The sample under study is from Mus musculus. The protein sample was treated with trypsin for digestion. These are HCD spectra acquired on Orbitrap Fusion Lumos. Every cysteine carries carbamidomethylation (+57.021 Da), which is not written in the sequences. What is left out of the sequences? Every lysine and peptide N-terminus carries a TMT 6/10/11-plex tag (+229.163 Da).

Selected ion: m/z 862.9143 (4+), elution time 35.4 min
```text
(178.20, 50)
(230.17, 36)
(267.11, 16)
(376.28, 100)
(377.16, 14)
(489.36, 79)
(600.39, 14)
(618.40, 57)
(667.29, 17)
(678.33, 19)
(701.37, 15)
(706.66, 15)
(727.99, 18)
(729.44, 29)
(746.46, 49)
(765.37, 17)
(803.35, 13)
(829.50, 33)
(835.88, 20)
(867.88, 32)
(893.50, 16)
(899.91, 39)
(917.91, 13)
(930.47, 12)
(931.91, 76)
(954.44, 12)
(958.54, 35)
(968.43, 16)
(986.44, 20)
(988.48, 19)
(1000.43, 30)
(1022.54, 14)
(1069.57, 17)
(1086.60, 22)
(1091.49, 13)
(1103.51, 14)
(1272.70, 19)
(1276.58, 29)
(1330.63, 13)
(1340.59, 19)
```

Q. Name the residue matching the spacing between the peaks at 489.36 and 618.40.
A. Between the peaks lies a gap of 129.04, matching glutamate (E), for which the residue mass is 129.04.

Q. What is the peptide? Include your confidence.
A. AM(ox)ETSTQSSGDHQEQHISVQEM(ox)QELK
Confidence: 0.99

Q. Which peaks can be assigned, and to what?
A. 376.28 y1, 489.36 y2, 618.40 y3, 746.46 y4, 893.50 y5, 1022.54 y6, 678.33 b4, 765.37 b5, 1340.59 b11, 803.35 b13²⁺, 867.88 b14²⁺, 931.91 b15²⁺, 1000.43 b16²⁺, 667.29 b16³⁺, 600.39 y3-H2O, 729.44 y4-NH3, 829.50 y5-CH4SO, 958.54 y6-CH4SO, 1086.60 y7-CH4SO, 1272.70 y9-CH4SO, 701.37 b5-CH4SO, 930.47 b7-CH4SO, 1276.58 b11-CH4SO, 1091.49 b18-H2O²⁺, 230.17 tag ion